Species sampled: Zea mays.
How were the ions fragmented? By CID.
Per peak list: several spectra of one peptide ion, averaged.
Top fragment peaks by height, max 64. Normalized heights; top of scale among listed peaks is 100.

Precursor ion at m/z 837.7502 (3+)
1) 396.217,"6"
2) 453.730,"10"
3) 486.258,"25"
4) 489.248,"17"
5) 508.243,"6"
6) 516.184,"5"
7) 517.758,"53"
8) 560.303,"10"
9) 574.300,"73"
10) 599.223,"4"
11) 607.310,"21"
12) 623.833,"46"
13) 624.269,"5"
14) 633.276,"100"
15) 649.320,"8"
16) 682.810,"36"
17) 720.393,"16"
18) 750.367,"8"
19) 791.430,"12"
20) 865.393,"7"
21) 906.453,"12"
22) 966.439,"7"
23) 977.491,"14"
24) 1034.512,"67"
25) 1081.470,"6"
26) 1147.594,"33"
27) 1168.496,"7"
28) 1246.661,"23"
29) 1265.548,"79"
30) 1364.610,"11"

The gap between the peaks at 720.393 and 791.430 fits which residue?
Gap 71.037: alanine (A), residue mass 71.037.

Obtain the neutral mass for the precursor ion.
Neutral mass: 2510.229 Da; formula: (m/z − 1.00728) × 3.

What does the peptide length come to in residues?
24 residues in total.

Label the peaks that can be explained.
396.22: b8^2, 453.73: b9^2, 486.26: y4, 489.25: b10^2, 508.24: b5, 516.18: int. PSDTD, 517.76: b11^2, 574.30: b12^2, 607.31: b6, 623.83: b13^2, 624.27: y11-H2O^2, 633.28: y11^2, 649.32: y5, 682.81: y12^2, 720.39: b7, 750.37: y6, 791.43: b8, 865.39: y7, 906.45: b9, 966.44: y8, 977.49: b10, 1034.51: b11, 1081.47: y9, 1147.59: b12, 1168.50: y10, 1246.66: b13, 1265.55: y11, 1364.61: y12

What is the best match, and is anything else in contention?
HDLAAVLADAGIVPSDTDTYPVDR
Confidence: 0.99
Runners-up: none in contention

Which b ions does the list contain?
b5, b6, b7, b8, b9, b10, b11, b12 and b13.